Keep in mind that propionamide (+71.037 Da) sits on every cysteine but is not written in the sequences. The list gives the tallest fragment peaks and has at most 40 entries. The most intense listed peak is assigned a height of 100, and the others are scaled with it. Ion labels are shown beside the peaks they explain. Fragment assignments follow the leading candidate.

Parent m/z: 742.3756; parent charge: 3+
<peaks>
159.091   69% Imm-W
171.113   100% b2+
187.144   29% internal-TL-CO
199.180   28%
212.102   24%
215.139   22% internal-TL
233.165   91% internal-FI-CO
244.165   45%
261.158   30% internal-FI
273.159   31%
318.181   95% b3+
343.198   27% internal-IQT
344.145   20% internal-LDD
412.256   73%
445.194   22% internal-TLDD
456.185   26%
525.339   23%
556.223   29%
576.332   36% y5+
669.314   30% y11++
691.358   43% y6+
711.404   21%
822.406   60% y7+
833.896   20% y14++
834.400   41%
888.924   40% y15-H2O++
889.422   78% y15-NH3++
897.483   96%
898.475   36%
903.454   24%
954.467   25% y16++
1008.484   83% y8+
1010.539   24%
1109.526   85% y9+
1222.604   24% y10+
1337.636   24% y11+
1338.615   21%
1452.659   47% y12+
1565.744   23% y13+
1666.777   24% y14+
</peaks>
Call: AVFIQTLDDLTWMDAETKK - very strong, 99%
PTMs: none | Mass error: -1.6 ppm | Intensity explained: 68% | Cleavages seen: 12 of 18 | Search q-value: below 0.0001 | Protein match: Neprilysin (MME, E1BPL8) | Residues: 449-467 | Species: Bos taurus | Measured neutral mass: 2224.105 Da
Apparently also in the isolation window: EAWSIWADIPAPK, 2+, precursor 742.38. Ions: 244.165 y2+ | 412.256 y4+ | 525.339 y5+ | 711.404 y7+ | 897.483 y8+

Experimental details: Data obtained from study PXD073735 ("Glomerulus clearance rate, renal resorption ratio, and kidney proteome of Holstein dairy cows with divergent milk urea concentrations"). organism=Bos taurus. Sample conditions: strain: German Holstein; material: kidney cortex and medulla; medium: total mixed ration, 15% crude protein. Protein digestion was performed with trypsin. Run on Q Exactive HF.